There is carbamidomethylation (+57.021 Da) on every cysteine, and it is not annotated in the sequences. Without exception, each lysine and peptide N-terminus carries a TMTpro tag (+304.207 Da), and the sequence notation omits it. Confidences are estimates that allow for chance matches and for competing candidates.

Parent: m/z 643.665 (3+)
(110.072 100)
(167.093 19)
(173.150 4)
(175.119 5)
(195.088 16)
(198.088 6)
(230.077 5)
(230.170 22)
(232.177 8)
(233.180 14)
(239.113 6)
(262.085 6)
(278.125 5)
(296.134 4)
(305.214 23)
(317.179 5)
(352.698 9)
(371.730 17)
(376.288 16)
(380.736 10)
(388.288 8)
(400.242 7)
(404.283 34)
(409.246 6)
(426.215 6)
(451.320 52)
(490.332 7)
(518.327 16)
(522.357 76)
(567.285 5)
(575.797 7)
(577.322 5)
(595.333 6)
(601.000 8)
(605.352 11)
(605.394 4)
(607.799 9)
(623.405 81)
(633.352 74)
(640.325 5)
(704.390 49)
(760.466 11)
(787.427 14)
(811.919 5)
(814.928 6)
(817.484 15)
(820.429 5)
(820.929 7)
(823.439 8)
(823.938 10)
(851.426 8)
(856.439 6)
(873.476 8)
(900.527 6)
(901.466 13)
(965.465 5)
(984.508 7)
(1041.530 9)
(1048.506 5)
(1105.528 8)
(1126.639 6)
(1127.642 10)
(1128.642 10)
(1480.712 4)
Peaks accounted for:
110.072  immonium H
167.093  internal GH-CO
195.088  internal GH
230.077  internal ND
239.113  internal HT
262.085  internal M[Oxidation]N
278.125  internal GHT-H2O
296.134  internal GHT
305.214  cleaved tag
371.730  y4-H2O++
376.288  a1+
380.736  y4++
400.242  y5-H2O++
404.283  b1+
409.246  y5++
451.320  y1+
490.332  a2+
518.327  b2+
522.357  y2+
605.394  y3-H2O+
623.405  y3+
633.352  b3+
704.390  b4+
760.466  y4+
787.427  b5-CH4SO+
817.484  y5+
851.426  b5+
900.527  y6-CH4SO+
901.466  b6-CH4SO+
965.465  b6+
1048.506  b7-CH4SO+
1105.528  b8-CH4SO+
Shortlist: {"VNDAM[Oxidation]NM[Oxidation]GHTAK": "almost certain"}
Modified residues: oxidation on M5 and oxidation on M7
Share of listed intensity explained: 75%
Observed mass: 1927.973 Da
Order not fixed by the main ion series: none

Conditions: In terms of species, the sample is from Homo sapiens. Conditions of this sample: strain: HEK293; material: cells; fraction: 8. Proteolysis: trypsin. How were the spectra acquired? On Q Exactive, using HCD.